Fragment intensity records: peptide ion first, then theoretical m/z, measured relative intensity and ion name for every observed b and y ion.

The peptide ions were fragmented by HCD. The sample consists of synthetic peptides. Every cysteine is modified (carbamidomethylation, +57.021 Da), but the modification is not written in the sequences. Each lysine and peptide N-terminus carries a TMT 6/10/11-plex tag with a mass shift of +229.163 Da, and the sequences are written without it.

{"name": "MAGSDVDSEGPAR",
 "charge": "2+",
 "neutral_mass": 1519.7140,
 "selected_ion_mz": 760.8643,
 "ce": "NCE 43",
 "peak_mz": [175.119, 246.156, 343.209, 361.211, 400.230, 432.248, 489.269, 529.273, 576.301, 616.305, 691.328, 790.397, 830.400, 905.424, 992.456, 1121.498, 1160.518, 1178.520],
 "ab": [78, 6, 13, 66, 100, 22, 16, 5, 11, 87, 61, 9, 28, 25, 7, 9, 10, 5],
 "ann": ["y1", "y2", "y3", "b1", "y4", "b2", "b3", "y5", "b4", "y6", "b5", "b6", "y8", "b7", "b8", "b9", "y12", "b10"]}

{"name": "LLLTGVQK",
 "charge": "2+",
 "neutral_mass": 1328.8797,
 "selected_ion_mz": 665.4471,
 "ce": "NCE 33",
 "peak_mz": [343.254, 376.276, 381.240, 456.338, 504.334, 569.422, 603.403, 660.424, 670.470, 727.492, 761.472, 826.560, 874.556, 954.619, 987.640],
 "ab": [100, 37, 1, 77, 28, 44, 8, 26, 17, 8, 29, 8, 19, 5, 17],
 "ann": ["b1", "y1", "y5++", "b2", "y2", "b3", "y3", "y4", "b4", "b5", "y5", "b6", "y6", "b7", "y7"]}

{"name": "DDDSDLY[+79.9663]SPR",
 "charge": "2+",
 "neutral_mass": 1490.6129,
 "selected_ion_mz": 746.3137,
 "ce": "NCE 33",
 "peak_mz": [175.119, 272.172, 345.197, 359.204, 460.224, 575.251, 602.233, 662.283, 715.317, 777.310, 830.344, 890.394, 917.376, 1032.403, 1133.424, 1147.430, 1220.456, 1317.509],
 "ab": [27, 31, 35, 14, 48, 82, 8, 8, 100, 97, 6, 21, 43, 17, 12, 12, 11, 4],
 "ann": ["y1", "y2", "b1", "y3", "b2", "b3", "y4", "b4", "y5", "b5", "y6", "b6", "y7", "y8", "b7", "y9", "b8", "b9"]}

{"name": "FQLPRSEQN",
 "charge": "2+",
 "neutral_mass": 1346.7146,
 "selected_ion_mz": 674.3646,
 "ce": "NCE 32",
 "peak_mz": [133.061, 261.119, 377.239, 436.271, 479.787, 505.297, 544.309, 608.338, 618.381, 730.348, 843.432, 971.490, 1087.610],
 "ab": [10, 14, 54, 32, 12, 61, 88, 96, 100, 49, 21, 29, 3],
 "ann": ["y1", "y2", "b1", "b5++", "b6++", "b2", "b7++", "b8++", "b3", "y6", "y7", "y8", "b7"]}